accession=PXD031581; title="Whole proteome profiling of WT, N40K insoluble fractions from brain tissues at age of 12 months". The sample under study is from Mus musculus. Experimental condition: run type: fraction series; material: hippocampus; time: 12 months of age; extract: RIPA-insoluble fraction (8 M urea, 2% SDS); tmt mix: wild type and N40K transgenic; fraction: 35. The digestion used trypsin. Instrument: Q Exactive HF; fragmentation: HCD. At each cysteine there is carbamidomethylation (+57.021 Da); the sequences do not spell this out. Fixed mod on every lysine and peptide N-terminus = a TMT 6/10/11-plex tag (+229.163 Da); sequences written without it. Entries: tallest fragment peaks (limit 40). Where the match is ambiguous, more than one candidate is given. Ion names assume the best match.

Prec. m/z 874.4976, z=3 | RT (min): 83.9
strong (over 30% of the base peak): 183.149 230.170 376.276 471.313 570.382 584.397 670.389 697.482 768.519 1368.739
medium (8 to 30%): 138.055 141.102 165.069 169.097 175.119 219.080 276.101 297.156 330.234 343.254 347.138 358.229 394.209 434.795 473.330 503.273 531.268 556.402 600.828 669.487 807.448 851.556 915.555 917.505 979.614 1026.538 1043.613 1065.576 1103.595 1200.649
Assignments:
697.48 b4
768.52 b5
584.40 b3
1368.74 y13
471.31 b2
670.39 y6
230.17 whole tag
1043.61 b7
1200.65 y11
915.56 b6
175.12 y1
851.56 b6-CH4SO
531.27 internal-PPAQH
600.83 y11++
979.61 b7-CH4SO
1103.60 y10
343.25 b1
917.51 y8-H2O
276.10 internal-M[Oxidation]Q
394.21 internal-PPAQ
807.45 y7
219.08 internal-AM[Oxidation]
556.40 a3
169.10 internal-PA
347.14 internal-AM[Oxidation]Q
141.10 internal-PA-CO
297.16 internal-PAQ
669.49 a4
What it could be: {"IQLIAM[Oxidation]QPIPAPPAQHPVLADR": "99%"}
Modifications: oxidation on M6
Calculated monoisotopic mass: 2620.4726 Da
Error: -0.6 ppm
Backbone bonds with an ion: 13 of 21